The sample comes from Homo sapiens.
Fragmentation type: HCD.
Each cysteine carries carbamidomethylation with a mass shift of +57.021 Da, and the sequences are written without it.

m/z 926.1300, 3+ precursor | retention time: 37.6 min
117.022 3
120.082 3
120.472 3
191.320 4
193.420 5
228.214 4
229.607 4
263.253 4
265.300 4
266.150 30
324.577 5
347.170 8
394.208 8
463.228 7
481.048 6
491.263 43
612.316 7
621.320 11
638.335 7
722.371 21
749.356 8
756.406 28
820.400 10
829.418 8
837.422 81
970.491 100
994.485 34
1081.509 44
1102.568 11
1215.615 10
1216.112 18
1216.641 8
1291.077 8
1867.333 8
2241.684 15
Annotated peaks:
mz,ion
621.320,y7
722.371,y8 +T
994.485,y11 +GSQ
1081.509,y12 +S
970.491,y21²⁺
1215.615,y26²⁺
347.170,b3 +FAQ
638.335,b6 +PPP
837.422,b8 +AQ
1102.568,b11 +PPA
820.400,b8-NH3
266.150,int(PPA)
394.208,int(AQPP)
491.263,int(PPPAQ)
120.082,immonium F
1216.112,y26²⁺ iso1
Sequence: FAQPPPAQPPAPPASQLSGSQTGGSSSVK (prob. 90%)
PTMs: none
Formula: C121H190N34O41
Precursor neutral mass: 2775.368 Da